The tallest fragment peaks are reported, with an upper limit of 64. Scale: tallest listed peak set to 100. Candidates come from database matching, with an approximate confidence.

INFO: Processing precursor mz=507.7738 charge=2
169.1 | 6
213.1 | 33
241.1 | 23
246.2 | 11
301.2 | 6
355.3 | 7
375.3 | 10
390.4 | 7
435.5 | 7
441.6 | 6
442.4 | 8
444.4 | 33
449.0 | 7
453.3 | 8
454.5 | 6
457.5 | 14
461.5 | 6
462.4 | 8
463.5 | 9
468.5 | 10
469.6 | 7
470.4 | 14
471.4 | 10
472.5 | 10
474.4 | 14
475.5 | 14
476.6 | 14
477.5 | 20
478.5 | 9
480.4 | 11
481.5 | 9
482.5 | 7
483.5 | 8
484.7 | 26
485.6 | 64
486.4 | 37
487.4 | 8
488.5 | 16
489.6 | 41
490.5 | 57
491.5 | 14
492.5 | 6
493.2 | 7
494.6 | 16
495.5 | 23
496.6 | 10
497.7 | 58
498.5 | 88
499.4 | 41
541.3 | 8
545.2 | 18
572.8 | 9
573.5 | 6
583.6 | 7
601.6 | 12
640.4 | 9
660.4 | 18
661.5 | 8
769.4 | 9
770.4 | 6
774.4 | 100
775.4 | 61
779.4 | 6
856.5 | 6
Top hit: (+26.02)-TLNDAVEVK, 0.80
Precursor neutral mass: 1013.533 Da
Assigned peaks: 213.1 a2, 241.1 b2, 246.2 y2, 355.3 b3, 375.3 y3, 444.4 y8^2, 453.3 b4-NH3, 470.4 b4, 474.4 y4, 498.5 precursor-H2O^2, 541.3 b5, 545.2 y5, 640.4 b6, 660.4 y6, 661.5 y6 isotope, 769.4 b7, 774.4 y7, 775.4 y7 isotope

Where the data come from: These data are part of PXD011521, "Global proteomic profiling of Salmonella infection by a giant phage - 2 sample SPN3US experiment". Protease: trypsin. Which instrument? LTQ Orbitrap Velos. Fragment m/z values are accurate only to about 0.5.